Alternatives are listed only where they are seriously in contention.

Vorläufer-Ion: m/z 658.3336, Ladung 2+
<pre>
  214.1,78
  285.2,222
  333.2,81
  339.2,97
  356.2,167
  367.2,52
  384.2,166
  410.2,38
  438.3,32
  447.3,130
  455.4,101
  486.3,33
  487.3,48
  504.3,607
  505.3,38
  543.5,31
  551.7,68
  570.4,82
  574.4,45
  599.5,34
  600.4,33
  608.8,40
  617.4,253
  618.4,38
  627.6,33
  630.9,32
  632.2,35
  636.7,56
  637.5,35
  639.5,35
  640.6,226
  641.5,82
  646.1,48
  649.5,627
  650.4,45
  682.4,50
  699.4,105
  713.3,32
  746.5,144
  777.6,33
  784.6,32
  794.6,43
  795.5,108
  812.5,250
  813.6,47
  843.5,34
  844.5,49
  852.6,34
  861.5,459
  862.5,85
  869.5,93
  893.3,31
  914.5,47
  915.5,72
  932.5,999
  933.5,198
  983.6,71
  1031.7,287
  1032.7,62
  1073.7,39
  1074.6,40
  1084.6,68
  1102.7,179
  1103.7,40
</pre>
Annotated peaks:
b2: 214.1
b3: 285.2
y3: 333.2
b4-NH3: 367.2
b4: 384.2
b5-NH3: 438.3
y4: 447.3
b5: 455.4
y5-H2O: 486.3
y5-NH3: 487.3
y5: 504.3
y5 isotope: 505.3
b6: 570.4
y12 2+: 608.8
y6: 617.4
y6 isotope: 618.4
parent-H2O 2+: 649.5
b7-NH3: 682.4
b7: 699.4
y7: 746.5
b8-H2O: 794.6
b8-NH3: 795.5
b8: 812.5
b8 isotope: 813.6
y8-H2O: 843.5
y8-NH3: 844.5
y8: 861.5
y8 isotope: 862.5
b9: 869.5
y9-H2O: 914.5
y9-NH3: 915.5
y9: 932.5
y9 isotope: 933.5
b10: 983.6
y10: 1031.7
y10 isotope: 1032.7
y11: 1102.7
y11 isotope: 1103.7
Candidate peptides:
- VNAVADELGNTGR (0.99)
Chemical formula: C53H90N18O21
Precursor error: -0.1 ppm
Share of listed intensity explained: 81%
From protein: Phosphoglucosamine mutase (glmM, A0A1M6FJV8)
Position in protein: 407-419
Observed mass: 1314.653 Da

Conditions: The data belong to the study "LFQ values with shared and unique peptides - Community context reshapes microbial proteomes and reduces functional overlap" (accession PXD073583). Digested with trypsin. MS/MS fragmentation: CID. Fragment m/z values are accurate only to about 0.5.